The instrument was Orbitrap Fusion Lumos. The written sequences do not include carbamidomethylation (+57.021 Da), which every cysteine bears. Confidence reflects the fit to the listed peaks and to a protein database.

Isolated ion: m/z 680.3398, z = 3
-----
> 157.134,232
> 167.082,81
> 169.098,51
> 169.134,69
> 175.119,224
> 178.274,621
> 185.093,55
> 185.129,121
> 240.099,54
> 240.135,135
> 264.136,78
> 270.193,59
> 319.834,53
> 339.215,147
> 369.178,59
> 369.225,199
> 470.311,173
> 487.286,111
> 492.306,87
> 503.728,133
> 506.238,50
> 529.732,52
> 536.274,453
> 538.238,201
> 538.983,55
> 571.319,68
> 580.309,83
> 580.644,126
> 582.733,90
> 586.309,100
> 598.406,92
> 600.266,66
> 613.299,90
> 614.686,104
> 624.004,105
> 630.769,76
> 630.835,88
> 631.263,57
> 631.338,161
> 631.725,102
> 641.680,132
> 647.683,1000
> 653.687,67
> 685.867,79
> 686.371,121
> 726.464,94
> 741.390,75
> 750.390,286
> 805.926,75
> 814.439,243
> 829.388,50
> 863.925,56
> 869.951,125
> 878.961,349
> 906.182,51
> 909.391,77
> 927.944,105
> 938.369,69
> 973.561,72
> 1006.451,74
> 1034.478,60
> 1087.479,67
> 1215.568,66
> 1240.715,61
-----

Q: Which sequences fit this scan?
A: ALEKEEEEEKQKS[Phospho]LLR
Confidence in the match: very high

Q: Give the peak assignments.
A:
157.134 → a2
175.119 → y1
185.129 → b2
270.193 → y2-H2O
470.311 → y4-H3PO4
492.306 → y8-H3PO4++
598.406 → y5-H3PO4
647.683 → prec-H3PO4+++
685.867 → y11-H3PO4++
686.371 → y11-H3PO4++ iso1
726.464 → y6-H3PO4
750.390 → y12-H3PO4++
814.439 → y13-H3PO4++
829.388 → b7
878.961 → y14-H3PO4++
927.944 → y14++
1087.479 → b9
1215.568 → b10

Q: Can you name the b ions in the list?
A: b2, b7, b9 and b10.